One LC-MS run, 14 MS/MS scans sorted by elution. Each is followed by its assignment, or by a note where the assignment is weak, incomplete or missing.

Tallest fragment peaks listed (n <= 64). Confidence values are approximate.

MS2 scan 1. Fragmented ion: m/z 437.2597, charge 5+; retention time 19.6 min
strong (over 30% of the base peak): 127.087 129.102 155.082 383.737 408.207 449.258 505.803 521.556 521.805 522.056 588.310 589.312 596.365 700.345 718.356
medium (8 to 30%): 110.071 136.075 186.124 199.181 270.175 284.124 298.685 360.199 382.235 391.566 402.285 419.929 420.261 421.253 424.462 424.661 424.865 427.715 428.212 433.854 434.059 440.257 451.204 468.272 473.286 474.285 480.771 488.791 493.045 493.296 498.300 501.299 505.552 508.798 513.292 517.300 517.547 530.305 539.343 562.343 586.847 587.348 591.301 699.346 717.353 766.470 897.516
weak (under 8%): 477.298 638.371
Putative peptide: VNKM[Oxidation]KKEGKLIMGIGHRVK
Reliability: fairly high
Alternative assignments: none
PTMs: oxidation on M4 | Elemental formula: C95H172N30O24S2 | Monoisotopic mass: 2181.2602 Da | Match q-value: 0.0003 | Source protein: ATP-citrate synthase (ACLY, P53396) | Organism: Homo sapiens | Order not fixed by the main ion series: V1-K9, G13-I14, R17-K19
Annotation: imm H at 110.07, y1-H2O at 129.10, a2 at 186.12, y4++ at 270.18, y5++ at 298.69, y7++ at 383.74, b10+++ at 391.57, y3 at 402.29, precursor-CH4SO^5 at 424.46, precursor-CH4SO^5 13C at 424.66, precursor-CH4SO^5 13C2 at 424.87, precursor-NH3^5 at 433.85, precursor-NH3^5 13C at 434.06, y8++ at 449.26, y9++ at 505.80, b9++ at 530.31, y4 at 539.34, y10++ at 562.34, b10++ at 586.85, b10++ 13C at 587.35, y5 at 596.37, y7 at 766.47, y8 at 897.52

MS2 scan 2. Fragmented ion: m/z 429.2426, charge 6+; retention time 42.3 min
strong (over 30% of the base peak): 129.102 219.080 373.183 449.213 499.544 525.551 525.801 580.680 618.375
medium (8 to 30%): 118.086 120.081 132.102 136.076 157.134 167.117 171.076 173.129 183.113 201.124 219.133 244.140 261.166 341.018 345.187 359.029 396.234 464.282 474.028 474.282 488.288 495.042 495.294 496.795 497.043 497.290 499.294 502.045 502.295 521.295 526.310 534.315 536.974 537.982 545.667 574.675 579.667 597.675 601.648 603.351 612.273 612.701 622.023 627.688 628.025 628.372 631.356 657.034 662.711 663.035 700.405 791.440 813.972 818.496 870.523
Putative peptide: RSEVDMLKIRSEFKRKYGKSL
Reliability: fairly high
Alternative assignments: none
PTMs: none | Elemental formula: C113H192N34O32S | Monoisotopic mass: 2569.4163 Da | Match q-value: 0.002 | Order not fixed by the main ion series: R1-S2, V4-M6, I9-K19
Annotation: imm F at 120.08, y1 at 132.10, imm Y at 136.08, y2-H2O at 201.12, y2 at 219.13, b2 at 244.14, a3 at 345.19, b3 at 373.18, y13+++ at 537.98, y14+++ at 580.68, y15+++ at 618.38, y14++ at 870.52

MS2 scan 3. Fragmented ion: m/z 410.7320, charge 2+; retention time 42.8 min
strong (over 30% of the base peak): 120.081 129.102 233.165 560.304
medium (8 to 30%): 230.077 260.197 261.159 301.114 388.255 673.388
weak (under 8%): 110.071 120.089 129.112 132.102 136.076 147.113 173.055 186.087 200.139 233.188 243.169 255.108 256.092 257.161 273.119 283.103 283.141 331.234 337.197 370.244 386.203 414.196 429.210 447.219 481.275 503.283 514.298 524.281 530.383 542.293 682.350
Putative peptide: FIGDGAKL
Reliability: high
Alternative assignments: none
PTMs: none | Elemental formula: C38H61N9O11 | Monoisotopic mass: 819.4491 Da | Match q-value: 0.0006 | Source protein: 26S proteasome regulatory subunit 6A (PSMC3, P17980) | Organism: Homo sapiens | Order not fixed by the main ion series: none
Annotation: imm F at 120.08, y1 at 132.10, int(GD) at 173.06, int(AK) at 200.14, int(GDG) at 230.08, a2 at 233.17, y2-NH3 at 243.17, int(GAK) at 257.16, y2 at 260.20, b2 at 261.16, int(GDGA) at 301.11, y3 at 331.23, y7++ at 337.20, y4-H2O at 370.24, y4 at 388.26, y5 at 503.28, y6-H2O at 542.29, y6 at 560.30, y7 at 673.39

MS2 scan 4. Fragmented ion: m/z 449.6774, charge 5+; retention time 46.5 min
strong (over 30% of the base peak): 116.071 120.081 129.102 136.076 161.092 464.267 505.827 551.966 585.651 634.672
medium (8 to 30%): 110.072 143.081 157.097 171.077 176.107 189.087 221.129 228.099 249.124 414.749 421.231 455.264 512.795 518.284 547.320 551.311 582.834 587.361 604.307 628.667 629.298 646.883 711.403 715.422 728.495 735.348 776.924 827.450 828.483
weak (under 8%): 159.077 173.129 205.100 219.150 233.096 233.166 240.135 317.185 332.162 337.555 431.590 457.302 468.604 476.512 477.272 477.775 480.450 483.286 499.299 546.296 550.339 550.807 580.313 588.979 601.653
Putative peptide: ERDSKIVVPPLPGKALKRQL
Reliability: low
Alternative assignments: none
Annotation: y9+++ at 337.56, b8-H2O++ at 455.26, y8++ at 457.30, b8++ at 464.27, y9++ at 505.83, b9++ at 512.80

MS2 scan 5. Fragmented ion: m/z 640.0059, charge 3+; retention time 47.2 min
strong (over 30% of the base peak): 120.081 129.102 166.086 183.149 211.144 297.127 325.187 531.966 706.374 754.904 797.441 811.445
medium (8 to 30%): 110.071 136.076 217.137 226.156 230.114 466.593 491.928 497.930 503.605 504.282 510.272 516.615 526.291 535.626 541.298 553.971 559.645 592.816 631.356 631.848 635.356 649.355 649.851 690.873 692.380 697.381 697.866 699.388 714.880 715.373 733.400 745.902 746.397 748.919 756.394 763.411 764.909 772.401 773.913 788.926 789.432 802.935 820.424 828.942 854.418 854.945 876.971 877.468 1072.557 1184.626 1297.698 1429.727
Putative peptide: PLNPKANREKMTQIMF
Reliability: fairly high
Alternative assignments: none
PTMs: none | Elemental formula: C84H140N24O23S2 | Monoisotopic mass: 1916.9965 Da | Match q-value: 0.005 | Order not fixed by the main ion series: P1-L2, P4-T12
Annotation: imm F at 120.08, y1 at 166.09, a2 at 183.15, b2 at 211.14, int(PK) at 226.16, int(TQ) at 230.11, y2 at 297.13, b3 at 325.19, b12++ at 690.87, b13-H2O++ at 745.90, b13-NH3++ at 746.40, b13++ at 754.90, b14-NH3++ at 802.94, b14++ at 811.45, b15++ at 876.97, b15++ 13C at 877.47

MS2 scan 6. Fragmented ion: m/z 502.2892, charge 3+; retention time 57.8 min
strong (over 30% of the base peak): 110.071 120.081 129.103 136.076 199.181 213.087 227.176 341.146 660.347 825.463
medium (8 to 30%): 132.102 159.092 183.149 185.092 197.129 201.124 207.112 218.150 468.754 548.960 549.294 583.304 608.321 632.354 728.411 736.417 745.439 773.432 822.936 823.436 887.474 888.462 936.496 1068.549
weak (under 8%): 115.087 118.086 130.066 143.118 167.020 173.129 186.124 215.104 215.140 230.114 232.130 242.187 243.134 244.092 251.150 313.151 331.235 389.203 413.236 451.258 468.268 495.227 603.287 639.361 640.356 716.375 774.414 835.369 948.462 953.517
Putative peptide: LLLPDQPPYHLKA
Reliability: high
Alternative assignments: none
PTMs: none | Elemental formula: C72H113N17O18 | Monoisotopic mass: 1503.8449 Da | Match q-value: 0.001 | Source protein: Ubiquitin/ISG15-conjugating enzyme E2 L6 (UBE2L6, O14933) | Organism: Homo sapiens | Order not fixed by the main ion series: P8-H10, K12-A13
Annotation: imm H at 110.07, imm Y at 136.08, int(PD-CO) at 185.09, a2 at 199.18, y2-NH3 at 201.12, int(PD) at 213.09, y2 at 218.15, b2 at 227.18, int(LK) at 242.19, int(DQ) at 244.09, int(HL) at 251.15, y3 at 331.24, int(PDQ) at 341.15, y10+++ at 389.20, y7++ at 413.24, y8-NH3++ at 468.75, y10++ at 583.30, int(PPYHL) at 608.32, int(PYHLK) at 639.36, y6 at 728.41, int(PPYHLK) at 736.42, y7 at 825.46, y8-NH3 at 936.50, y8 at 953.52, y9 at 1068.55

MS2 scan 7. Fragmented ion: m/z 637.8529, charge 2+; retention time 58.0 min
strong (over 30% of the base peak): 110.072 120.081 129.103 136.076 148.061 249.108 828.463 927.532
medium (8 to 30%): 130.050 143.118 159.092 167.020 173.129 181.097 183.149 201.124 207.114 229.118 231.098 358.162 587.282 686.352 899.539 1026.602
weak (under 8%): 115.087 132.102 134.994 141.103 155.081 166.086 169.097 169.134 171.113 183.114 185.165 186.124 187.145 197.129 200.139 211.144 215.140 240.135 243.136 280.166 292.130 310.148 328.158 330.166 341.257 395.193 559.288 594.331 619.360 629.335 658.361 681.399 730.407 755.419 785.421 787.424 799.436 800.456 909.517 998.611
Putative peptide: KLVGPEGFVVTE
Reliability: high
Alternative assignments: none
PTMs: none | Elemental formula: C59H95N13O18 | Monoisotopic mass: 1273.6918 Da | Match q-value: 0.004 | Source protein: C-1-tetrahydrofolate synthase, cytoplasmic (MTHFD1, P11586) | Organism: Homo sapiens | Order not fixed by the main ion series: K1-V3, G4-G7
Annotation: imm F at 120.08, y1-H2O at 130.05, y1 at 148.06, y2-H2O at 231.10, y2 at 249.11, y3-H2O at 330.17, b3 at 341.26, precursor-NH3++ at 629.34, b7 at 681.40, b8 at 828.46, a9 at 899.54, b9-H2O at 909.52, b9 at 927.53, a10 at 998.61, b10 at 1026.60

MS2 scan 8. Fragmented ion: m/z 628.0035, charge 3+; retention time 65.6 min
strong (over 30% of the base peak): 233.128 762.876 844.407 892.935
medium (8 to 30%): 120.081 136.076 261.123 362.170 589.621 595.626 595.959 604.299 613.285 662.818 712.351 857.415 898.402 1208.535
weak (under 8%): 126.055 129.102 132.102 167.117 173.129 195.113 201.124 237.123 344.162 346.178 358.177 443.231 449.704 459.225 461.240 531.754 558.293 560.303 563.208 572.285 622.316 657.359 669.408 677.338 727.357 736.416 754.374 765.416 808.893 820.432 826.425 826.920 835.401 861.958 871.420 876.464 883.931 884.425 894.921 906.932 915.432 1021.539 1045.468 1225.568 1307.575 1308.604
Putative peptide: FFREALPGSGQARFSVL
Reliability: low
Alternative assignments: none
Annotation: imm F at 120.08, y1 at 132.10, precursor-NH3+++ at 622.32, b15++ at 826.43, b15++ 13C at 826.92, y10 at 1021.54

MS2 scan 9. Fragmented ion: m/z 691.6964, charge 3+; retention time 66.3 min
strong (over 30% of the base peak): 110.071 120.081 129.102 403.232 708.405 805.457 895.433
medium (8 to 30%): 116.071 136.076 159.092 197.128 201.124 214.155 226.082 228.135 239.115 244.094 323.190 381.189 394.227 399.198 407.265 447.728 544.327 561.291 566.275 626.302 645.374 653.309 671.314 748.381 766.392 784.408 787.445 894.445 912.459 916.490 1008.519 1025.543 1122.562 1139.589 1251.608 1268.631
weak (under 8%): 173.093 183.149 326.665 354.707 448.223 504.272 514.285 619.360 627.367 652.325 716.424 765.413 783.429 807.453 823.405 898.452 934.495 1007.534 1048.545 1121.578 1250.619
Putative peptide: QLGFHSIELNEPPLVHTAA
Reliability: fairly high
Alternative assignments: none
PTMs: none | Elemental formula: C94H145N25O28 | Monoisotopic mass: 2072.0691 Da | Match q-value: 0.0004 | Source protein: Proteasome subunit beta type-6 (PSMB6, P28072) | Organism: Homo sapiens | Order not fixed by the main ion series: Q1-E8, P13-V15, H16-A19
Annotation: imm H at 110.07, imm F at 120.08, int(TA) at 173.09, int(SI) at 201.12, a2 at 214.16, int(NE-H2O) at 226.08, int(LN) at 228.14, int(HT) at 239.12, int(NE) at 244.09, b6-H2O++ at 326.67, y7++ at 354.71, y4-H2O at 381.19, y8-H2O++ at 394.23, y4 at 399.20, y8++ at 403.23, int(PPLV) at 407.27, b8-H2O++ at 447.73, b8-NH3++ at 448.22, b9-H2O++ at 504.27, int(PPLVH) at 544.33, b10-H2O++ at 561.29, b5-NH3 at 566.28, int(PLVHTA) at 619.36, b11-NH3++ at 626.30, int(PPLVHT) at 645.37, b6-H2O at 652.33, b6-NH3 at 653.31, y7 at 708.41, b7-H2O at 765.41, b7-NH3 at 766.39, y8-H2O at 787.45, y8 at 805.46, b8-H2O at 894.45, b8-NH3 at 895.43, b8 at 912.46, y9-H2O at 916.49, y9 at 934.50, b9-H2O at 1007.53, b9-NH3 at 1008.52, b9 at 1025.54, y10 at 1048.55, b10-H2O at 1121.58, b10-NH3 at 1122.56, b10 at 1139.59, b11-H2O at 1250.62, b11-NH3 at 1251.61, b11 at 1268.63

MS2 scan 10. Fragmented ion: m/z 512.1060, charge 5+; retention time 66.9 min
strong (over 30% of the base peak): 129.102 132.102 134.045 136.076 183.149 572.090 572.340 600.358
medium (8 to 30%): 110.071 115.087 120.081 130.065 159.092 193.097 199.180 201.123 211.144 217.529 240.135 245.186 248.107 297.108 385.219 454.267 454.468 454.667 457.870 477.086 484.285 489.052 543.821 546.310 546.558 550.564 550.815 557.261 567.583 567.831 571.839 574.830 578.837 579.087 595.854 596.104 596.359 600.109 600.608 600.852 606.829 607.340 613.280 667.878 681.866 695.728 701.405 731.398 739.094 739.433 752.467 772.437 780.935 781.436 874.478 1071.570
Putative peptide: KEKTVENLEKYVVKDGKLPLLL
Reliability: fairly high
Alternative assignments: none
PTMs: none | Elemental formula: C118H202N28O34 | Monoisotopic mass: 2555.4938 Da | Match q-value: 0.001 | Source protein: Cytosolic purine 5'-nucleotidase (NT5C2, P49902) | Organism: Homo sapiens | Order not fixed by the main ion series: K1-E9, K10-Y11, K14-L18, P19-L20
Annotation: y1 at 132.10, imm Y at 136.08, b2-H2O at 240.14, y2 at 245.19, b11++ at 681.87, b18+++ at 701.41, b12++ at 731.40, b13++ at 780.94, b13++ 13C at 781.44, b9 at 1071.57

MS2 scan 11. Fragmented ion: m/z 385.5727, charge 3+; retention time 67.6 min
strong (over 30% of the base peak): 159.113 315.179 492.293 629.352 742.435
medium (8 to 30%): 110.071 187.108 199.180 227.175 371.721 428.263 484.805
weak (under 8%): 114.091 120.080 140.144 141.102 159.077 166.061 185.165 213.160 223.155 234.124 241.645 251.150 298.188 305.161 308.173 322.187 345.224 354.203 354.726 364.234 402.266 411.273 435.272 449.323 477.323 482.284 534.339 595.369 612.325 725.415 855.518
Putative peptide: SVLLLHGIRF
Reliability: high
Alternative assignments: none
PTMs: none | Elemental formula: C55H91N15O12 | Monoisotopic mass: 1153.6972 Da | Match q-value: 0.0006 | Source protein: Putative protein-lysine deacylase ABHD14B (ABHD14B, Q96IU4) | Organism: Homo sapiens | Order not fixed by the main ion series: R9-F10
Annotation: imm H at 110.07, imm F at 120.08, a2 at 159.11, int(VL-CO) at 185.17, b2 at 187.11, int(LL-CO) at 199.18, int(VL) at 213.16, int(LH-CO) at 223.16, int(LL) at 227.18, int(LH) at 251.15, y2-NH3 at 305.16, int(LHG) at 308.17, y5++ at 315.18, y2 at 322.19, int(LLH) at 364.23, y6++ at 371.72, y7++ at 428.26, y3 at 435.27, y8++ at 484.81, y4 at 492.29, y9++ at 534.34, y5-NH3 at 612.33, y5 at 629.35, y6-NH3 at 725.42, y6 at 742.44, y7 at 855.52

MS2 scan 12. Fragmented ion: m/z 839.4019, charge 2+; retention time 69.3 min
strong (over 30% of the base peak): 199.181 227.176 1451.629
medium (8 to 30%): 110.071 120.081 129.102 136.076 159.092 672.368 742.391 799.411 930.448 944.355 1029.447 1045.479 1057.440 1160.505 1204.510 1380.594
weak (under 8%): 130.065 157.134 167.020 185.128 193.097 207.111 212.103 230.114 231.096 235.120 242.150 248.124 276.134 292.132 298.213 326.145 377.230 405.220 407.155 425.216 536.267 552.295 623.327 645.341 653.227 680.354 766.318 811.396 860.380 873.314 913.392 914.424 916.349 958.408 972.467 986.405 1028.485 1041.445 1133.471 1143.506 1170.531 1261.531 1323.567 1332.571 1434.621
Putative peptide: LIAGYDDMGPHIFQT
Reliability: high
Alternative assignments: none
PTMs: none | Elemental formula: C76H112N18O23S | Monoisotopic mass: 1676.7868 Da | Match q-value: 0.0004 | Source protein: Proteasome subunit alpha type-1 (PSMA1, P25786) | Organism: Homo sapiens | Order not fixed by the main ion series: I12-F13, Q14-T15
Annotation: imm H at 110.07, imm F at 120.08, imm Y at 136.08, int(IA-CO) at 157.13, int(IA) at 185.13, a2 at 199.18, b2 at 227.18, y2-H2O at 230.11, y2-NH3 at 231.10, int(PH) at 235.12, int(IAG) at 242.15, y2 at 248.12, int(FQ) at 276.13, int(AGY) at 292.13, b3 at 298.21, int(AGYD) at 407.16, int(PHIFQ) at 623.33, y5 at 645.34, y6 at 742.39, y7 at 799.41, y8 at 930.45, y9 at 1045.48, y10 at 1160.51, b11 at 1170.53, y11 at 1323.57, y12 at 1380.59, y13 at 1451.63

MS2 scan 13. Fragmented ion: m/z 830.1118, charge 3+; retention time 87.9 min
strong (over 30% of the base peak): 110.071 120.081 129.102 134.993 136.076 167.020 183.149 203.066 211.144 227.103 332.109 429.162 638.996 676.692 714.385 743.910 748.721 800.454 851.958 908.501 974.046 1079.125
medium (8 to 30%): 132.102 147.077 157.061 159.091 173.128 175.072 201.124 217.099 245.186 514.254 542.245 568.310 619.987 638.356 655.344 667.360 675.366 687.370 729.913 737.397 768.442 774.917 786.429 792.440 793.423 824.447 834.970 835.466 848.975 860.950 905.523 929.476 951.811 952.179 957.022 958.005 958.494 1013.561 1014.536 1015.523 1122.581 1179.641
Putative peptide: SDEPIPAKELERGVAGAHGLLCLL
Reliability: fairly high
Alternative assignments: none
PTMs: none | Elemental formula: C109H182N30O34S | Monoisotopic mass: 2487.3155 Da | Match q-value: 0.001 | Source protein: Glyoxylate reductase/hydroxypyruvate reductase (GRHPR, Q9UBQ7) | Organism: Homo sapiens | Order not fixed by the main ion series: S1-D2, P6-A17, G19-L20, L21-C22
Annotation: imm H at 110.07, y1 at 132.10, a2 at 175.07, b2 at 203.07, y2 at 245.19, b3 at 332.11, b4 at 429.16, a5 at 514.25, b5 at 542.25, y7 at 768.44, precursor-NH3+++ at 824.45, b17++ at 860.95, b18++ at 929.48, y19++ at 974.05, b20++ at 1014.54, y21++ at 1079.13, b22++ at 1122.58

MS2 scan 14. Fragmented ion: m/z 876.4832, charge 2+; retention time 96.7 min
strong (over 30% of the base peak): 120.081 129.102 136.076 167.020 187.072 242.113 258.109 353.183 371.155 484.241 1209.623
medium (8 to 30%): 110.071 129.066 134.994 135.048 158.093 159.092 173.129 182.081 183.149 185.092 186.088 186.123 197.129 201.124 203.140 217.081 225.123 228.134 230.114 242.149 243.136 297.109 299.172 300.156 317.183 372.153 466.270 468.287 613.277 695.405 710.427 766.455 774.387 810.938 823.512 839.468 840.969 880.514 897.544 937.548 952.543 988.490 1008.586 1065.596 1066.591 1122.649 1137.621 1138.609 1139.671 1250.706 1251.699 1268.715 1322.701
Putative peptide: [Acetyl]-AAGELEGGKPLSGLLNAL
Reliability: high
Alternative assignments: none
PTMs: acetylation on the N-terminus | Elemental formula: C77H130N20O26 | Monoisotopic mass: 1750.9465 Da | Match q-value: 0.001 | Source protein: COMM domain-containing protein 1 (COMMD1, Q8N668) | Organism: Homo sapiens | Order not fixed by the main ion series: A1-A2, G7-K9, P10-G13
Annotation: b2 at 185.09, y2 at 203.14, b3 at 242.11, int(AGE) at 258.11, y3-H2O at 299.17, y3-NH3 at 300.16, y3 at 317.18, b4 at 371.16, b5 at 484.24, b6 at 613.28, b17++ at 810.94, y9-NH3 at 880.51, y9 at 897.54, y12-NH3 at 1122.65, y12 at 1139.67, b13 at 1209.62, y13-H2O at 1250.71, y13-NH3 at 1251.70, y13 at 1268.72, b14 at 1322.70

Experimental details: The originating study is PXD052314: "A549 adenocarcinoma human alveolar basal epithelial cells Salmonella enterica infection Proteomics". The study's record names Escherichia coli and Homo sapiens. The sample: strain: A549; material: cells. The experiment did not involve protease digestion of the sample. Which instrument and fragmentation? Orbitrap Exploris 480 and HCD.